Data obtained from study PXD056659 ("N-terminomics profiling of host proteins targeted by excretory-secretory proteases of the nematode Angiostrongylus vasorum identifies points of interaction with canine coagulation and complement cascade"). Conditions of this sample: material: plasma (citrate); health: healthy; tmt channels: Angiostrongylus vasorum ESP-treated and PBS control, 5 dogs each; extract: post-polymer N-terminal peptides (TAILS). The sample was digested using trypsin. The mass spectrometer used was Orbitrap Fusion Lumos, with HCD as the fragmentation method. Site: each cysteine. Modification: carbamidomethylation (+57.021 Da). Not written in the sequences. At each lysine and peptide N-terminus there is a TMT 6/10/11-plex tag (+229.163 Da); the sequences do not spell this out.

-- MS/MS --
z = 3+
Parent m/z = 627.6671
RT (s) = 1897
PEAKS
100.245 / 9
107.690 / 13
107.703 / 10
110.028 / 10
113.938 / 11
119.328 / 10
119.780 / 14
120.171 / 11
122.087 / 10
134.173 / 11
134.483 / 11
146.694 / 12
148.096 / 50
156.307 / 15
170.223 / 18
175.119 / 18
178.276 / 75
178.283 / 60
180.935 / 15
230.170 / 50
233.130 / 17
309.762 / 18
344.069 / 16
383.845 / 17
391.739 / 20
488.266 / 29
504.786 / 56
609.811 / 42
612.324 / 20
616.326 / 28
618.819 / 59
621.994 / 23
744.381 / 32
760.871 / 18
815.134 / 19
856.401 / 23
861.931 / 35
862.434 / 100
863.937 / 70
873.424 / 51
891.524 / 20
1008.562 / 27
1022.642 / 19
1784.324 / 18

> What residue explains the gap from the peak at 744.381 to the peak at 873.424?
The peaks are 129.043 apart, matching glutamate (E) with residue mass 129.043.

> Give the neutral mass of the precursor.
Neutral mass: 1879.979 Da; formula: (m/z − 1.00728) × 3.

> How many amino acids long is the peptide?
Number of residues: 12.

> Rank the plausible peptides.
SNGQQEPESKYR, 99%

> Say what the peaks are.
175.119 = y1 +R, 391.739 = y4^2 +SKY, 1008.562 = y6 +PE, 504.786 = y6^2, 488.266 = b3 +SNG, 616.326 = b4 +Q, 744.381 = b5 +Q, 873.424 = b6 +E, 856.401 = b6-NH3, 621.994 = precursor-NH3^3, 230.170 = cleaved tag

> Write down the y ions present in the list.
y1, y4 and y6.

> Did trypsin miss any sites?
Missed cleavage count: 1; located after K10.

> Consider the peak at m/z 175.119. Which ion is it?
Peak at m/z 175.119, assigned y1: the last residue (R), charge 1+.